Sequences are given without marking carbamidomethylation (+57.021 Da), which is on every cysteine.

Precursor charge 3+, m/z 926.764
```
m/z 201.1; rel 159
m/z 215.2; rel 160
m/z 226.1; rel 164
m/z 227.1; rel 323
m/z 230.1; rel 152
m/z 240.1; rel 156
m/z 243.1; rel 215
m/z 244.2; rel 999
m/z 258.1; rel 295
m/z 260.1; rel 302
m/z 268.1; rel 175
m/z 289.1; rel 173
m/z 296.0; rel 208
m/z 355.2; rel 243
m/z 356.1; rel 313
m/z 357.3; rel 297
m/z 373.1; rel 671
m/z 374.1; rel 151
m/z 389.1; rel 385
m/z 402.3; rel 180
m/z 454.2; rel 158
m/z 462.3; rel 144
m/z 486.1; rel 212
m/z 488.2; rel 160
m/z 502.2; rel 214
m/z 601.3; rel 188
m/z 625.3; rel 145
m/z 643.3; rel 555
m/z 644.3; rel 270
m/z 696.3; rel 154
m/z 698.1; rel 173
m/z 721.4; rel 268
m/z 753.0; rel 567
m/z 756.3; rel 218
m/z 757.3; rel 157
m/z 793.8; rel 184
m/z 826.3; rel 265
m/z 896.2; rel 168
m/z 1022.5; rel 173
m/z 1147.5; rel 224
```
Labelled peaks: 260.1 = y2+ | 643.3 = y6+ | 756.3 = y7+ | 1022.5 = y9+ | 793.8 = y14++ | 1147.5 = y20++ | 244.2 = b2+ | 373.1 = b3+ | 486.1 = b4+ | 243.1 = y2-NH3+ | 625.3 = y6-H2O+ | 226.1 = b2-H2O+ | 227.1 = b2-NH3+ | 356.1 = b3-NH3+ | 374.1 = b3+ 13C | 644.3 = y6+ 13C
Candidate sequences: {"DQELNDSYVETSFLDHELPNGDLK": 0.90}
Modifications: none
Taxon: Bacillus subtilis
Observed mass: 2777.270 Da

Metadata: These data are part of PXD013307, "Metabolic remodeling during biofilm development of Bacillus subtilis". The sample was obtained from Bacillus subtilis subsp. subtilis NCIB 3610 = ATCC 6051 = DSM 10. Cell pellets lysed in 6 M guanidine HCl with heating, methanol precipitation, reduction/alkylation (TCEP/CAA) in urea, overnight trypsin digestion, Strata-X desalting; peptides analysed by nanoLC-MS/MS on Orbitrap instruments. The sample: strain: NCIB 3610; material: pellicle biofilm cells; time: 32 h. The proteins underwent trypsin digestion. The method of fragmentation was HCD. Fragment tolerance: 0.5 m/z.